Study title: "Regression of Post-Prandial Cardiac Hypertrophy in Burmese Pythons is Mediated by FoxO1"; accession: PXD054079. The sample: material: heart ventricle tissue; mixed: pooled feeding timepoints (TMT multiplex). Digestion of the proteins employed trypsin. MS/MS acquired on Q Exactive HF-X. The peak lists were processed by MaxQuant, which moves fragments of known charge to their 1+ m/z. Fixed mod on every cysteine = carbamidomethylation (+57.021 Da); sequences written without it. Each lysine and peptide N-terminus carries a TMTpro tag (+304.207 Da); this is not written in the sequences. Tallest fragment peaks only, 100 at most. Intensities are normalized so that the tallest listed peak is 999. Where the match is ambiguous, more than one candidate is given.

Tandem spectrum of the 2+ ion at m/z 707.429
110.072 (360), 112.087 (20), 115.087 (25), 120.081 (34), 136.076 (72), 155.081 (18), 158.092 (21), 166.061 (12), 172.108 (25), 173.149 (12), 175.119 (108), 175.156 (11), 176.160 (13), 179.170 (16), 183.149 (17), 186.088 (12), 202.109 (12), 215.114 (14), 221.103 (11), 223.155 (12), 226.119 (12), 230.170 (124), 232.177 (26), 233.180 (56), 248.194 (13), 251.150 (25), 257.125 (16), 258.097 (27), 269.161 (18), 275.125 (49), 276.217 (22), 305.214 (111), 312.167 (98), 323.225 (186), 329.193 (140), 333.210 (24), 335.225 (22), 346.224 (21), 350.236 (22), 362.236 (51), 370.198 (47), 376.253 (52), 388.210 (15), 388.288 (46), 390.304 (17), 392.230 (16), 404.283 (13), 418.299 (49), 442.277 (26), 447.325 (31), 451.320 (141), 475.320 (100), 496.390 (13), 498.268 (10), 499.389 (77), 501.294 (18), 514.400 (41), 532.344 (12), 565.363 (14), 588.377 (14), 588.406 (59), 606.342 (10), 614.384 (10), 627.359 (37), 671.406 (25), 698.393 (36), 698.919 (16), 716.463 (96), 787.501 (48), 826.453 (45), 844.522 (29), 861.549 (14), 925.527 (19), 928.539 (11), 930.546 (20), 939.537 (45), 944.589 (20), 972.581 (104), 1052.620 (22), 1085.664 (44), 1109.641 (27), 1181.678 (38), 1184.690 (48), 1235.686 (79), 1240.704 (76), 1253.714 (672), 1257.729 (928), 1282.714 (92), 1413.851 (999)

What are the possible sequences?
  GLLQAGQIPGR | 0.99

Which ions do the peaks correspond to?
y1 175.12, y3 329.19, y4 442.28, y6 627.36, y7 698.39, y8 826.45, y9 939.54, y10 1052.62, b1 362.24, b2 475.32, b3 588.41, b4 716.46, b5 787.50, b6 844.52, b7 972.58, b8 1085.66, y1-NH3 158.09, y2-NH3 215.11, y3-NH3 312.17, a2 447.33, a7 944.59, precursor-NH3++ 698.92, precursor 1413.85, Imm-R-NH3 112.09, tag ion 305.21

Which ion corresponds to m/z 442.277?
The peak at m/z 442.277 comes from y4, that is, the last 4 residues (IPGR), charge 1+.

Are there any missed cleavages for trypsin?
Count: 0.

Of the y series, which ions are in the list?
y1, y3, y4, y6, y7, y8, y9 and y10.